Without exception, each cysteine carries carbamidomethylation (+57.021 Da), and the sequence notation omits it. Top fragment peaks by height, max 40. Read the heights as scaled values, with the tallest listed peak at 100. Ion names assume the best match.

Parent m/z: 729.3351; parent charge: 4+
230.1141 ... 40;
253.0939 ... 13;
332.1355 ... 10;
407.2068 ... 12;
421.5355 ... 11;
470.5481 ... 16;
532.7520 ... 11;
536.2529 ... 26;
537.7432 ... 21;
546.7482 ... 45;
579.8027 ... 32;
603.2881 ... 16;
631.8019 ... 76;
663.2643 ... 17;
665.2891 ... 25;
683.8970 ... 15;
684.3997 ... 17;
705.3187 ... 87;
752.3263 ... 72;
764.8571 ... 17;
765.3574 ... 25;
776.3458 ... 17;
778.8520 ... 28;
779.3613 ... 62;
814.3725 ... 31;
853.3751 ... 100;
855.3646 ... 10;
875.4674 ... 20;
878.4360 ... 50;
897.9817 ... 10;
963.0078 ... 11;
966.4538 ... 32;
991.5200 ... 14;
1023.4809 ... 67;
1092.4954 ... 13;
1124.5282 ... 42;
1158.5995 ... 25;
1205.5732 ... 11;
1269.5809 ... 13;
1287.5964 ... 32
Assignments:
* 407.21 = y3 +MTR
* 536.25 = y4 +E
* 665.29 = y5 +E
* 752.33 = y6 +S
* 853.38 = y7 +T
* 966.45 = y8 +L
* 1023.48 = y9 +G
* 1124.53 = y10 +T
* 1287.60 = y11 +Y
* 253.09 = b2 +HD
* 663.26 = b5 +WSH
* 332.14 = b5^2+
* 776.35 = b6 +I
* 1092.50 = b9 +TSQ
* 546.75 = b9^2+
* 1205.57 = b10 +I
* 603.29 = b10^2+
* 631.80 = b11^2+ +G
* 421.54 = b11^3+
* 705.32 = b12^2+ +M(ox)
* 470.55 = b12^3+
* 778.85 = b13^2+ +F
* 814.37 = b14^2+ +A
* 1269.58 = y11-18
* 537.74 = b9-18^2+
Matches:
  HDWSHITSQIGM(ox)FAYTGLTSEEMTR 0.99
Modifications: oxidation on M12; Monoisotopic mass: 2913.3062 Da; Precursor mass error: +1.8 ppm; Bond coverage: 17 of 24; From protein: Aspartate aminotransferase (FUG_LOCUS296850, A0A4U9FAG3); Neutral mass: 2913.311 Da; Order not shown by the fragments: H1-D2, W3-H5, T7-Q9, M23-R25

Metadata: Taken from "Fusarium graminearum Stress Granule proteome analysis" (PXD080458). The specimen is from Fusarium graminearum. Sample details: extract: stress granule-enriched fraction. The peptides come from proteins digested with trypsin. MS used: Q Exactive.